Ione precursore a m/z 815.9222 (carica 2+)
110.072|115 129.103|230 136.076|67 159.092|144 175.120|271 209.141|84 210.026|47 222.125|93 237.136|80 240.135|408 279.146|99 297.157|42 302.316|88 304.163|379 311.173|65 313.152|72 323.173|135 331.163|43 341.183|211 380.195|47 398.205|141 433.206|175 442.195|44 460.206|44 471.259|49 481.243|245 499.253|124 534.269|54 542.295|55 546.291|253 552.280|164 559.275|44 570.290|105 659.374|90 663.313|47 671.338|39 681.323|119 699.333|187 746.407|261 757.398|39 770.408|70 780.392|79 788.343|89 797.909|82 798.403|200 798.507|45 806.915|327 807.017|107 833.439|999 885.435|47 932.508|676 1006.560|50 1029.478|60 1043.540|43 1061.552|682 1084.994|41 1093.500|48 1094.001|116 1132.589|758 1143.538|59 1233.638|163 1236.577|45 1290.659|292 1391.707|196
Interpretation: [Gln->pyro-Glu]-QKWMAELSKLEER
How sure: 90%
Competing matches: none
Mods: cyclisation to pyroglutamate on the N-terminus; Monoisotopic mass: 1629.8185 Da; Mass error: +7.0 ppm; Share of listed intensity explained: 22%; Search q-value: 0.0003; Species: Bos taurus; Residues the ladder does not order: Q1-K2, W3-K9
Fragment assignments:
  175.120 y1 +R
  304.163 y2 +E
  433.206 y3 +E
  546.291 y4 +L
  1391.707 y11
  240.135 b2 +[Gln->pyro-Glu]-QK
  222.125 b2-H2O
  534.269 b9-H2O²⁺
  806.915 precursor-H2O²⁺
  159.092 immonium W

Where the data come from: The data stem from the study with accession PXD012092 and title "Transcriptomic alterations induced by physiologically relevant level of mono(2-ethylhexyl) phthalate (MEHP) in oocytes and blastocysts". The specimen is from Bos taurus. The study tests whether a physiologically relevant residual level of MEHP (20 nM) during in vitro maturation of bovine oocytes alters the oocytes and the blastocysts derived from them. The oocytes were matured with or without MEHP for 22 h, and a feasibility proteomic comparison was made on pools of 200 mature oocytes per group (control and MEHP). Conditions of this sample: material: in vitro matured oocytes (pool of 200). Proteins were digested with trypsin. Mass spectrometer: Q Exactive.